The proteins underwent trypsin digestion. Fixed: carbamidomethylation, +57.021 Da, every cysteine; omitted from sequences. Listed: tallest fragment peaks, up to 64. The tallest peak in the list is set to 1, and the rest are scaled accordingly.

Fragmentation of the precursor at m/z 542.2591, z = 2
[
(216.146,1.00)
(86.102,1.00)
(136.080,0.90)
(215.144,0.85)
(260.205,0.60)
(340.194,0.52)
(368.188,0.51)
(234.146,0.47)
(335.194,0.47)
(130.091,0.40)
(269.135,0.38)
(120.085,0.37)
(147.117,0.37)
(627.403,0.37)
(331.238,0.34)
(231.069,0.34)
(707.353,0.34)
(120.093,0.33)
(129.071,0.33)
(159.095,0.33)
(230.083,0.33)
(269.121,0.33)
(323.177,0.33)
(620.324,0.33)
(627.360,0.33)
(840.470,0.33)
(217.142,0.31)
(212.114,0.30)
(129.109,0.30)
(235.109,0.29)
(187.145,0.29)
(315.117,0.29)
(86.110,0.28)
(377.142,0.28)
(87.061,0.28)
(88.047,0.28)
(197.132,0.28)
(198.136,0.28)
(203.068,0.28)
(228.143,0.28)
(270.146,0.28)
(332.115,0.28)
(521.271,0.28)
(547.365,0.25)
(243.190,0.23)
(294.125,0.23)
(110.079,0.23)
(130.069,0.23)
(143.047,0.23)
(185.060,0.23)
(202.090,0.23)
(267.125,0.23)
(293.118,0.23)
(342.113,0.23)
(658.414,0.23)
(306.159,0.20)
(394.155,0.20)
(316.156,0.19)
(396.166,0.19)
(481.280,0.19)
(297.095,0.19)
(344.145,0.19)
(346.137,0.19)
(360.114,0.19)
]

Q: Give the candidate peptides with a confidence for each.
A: NDFSVWTSK, very strong

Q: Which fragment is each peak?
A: 130.091 (y1-NH3+); 147.117 (y1+); 202.090 (a2+); 230.083 (b2+); 234.146 (y2+); 335.194 (y3+); 360.114 (b3-NH3+); 377.142 (b3+); 521.271 (y4+); 620.324 (y5+); 707.353 (y6+)

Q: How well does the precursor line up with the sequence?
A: Calculation gives m/z 542.2589, hence an error of +0.3 ppm.

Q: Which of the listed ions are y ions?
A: y1, y2, y3, y4, y5 and y6.

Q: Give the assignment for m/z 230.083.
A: The signal at m/z 230.083 corresponds to b2+, namely the first 2 residues (ND), charge 1+.

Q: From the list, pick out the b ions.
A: b2 and b3.